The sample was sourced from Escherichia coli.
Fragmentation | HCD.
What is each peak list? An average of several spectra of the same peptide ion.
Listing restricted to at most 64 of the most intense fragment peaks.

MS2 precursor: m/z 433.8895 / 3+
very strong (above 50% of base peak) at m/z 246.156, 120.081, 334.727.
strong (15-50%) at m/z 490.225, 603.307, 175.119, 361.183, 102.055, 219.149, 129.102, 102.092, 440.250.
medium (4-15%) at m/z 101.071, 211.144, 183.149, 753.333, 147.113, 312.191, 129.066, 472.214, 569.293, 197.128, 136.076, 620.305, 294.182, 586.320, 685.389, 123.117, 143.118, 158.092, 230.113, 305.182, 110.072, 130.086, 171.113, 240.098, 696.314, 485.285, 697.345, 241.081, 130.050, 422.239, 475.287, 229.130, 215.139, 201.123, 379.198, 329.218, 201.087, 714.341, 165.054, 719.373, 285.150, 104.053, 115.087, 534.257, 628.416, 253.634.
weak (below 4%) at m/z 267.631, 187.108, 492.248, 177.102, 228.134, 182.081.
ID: PLTQEQLEDAR
Match confidence: firm
Alternatives: -
Intensity explained: 50%; Backbone bonds with an ion: 9 of 10; Order taken from the database: P1-L2
Annotation: {"immonium Q": 101.071, "immonium E": 102.055, "y1-NH3": 158.092, "y1": 175.119, "a2": 183.149, "internal-LT-H2O": 197.128, "b2": 211.144, "internal-LT": 215.139, "y2-NH3": 229.130, "internal-TQ": 230.113, "y2": 246.156, "b3-H2O": 294.182, "b3": 312.191, "y3": 361.183, "b4-H2O": 422.239, "b4": 440.250, "y4-H2O": 472.214, "y4": 490.225, "b5": 569.293, "y5": 603.307, "b6": 697.345, "y6-NH3": 714.341}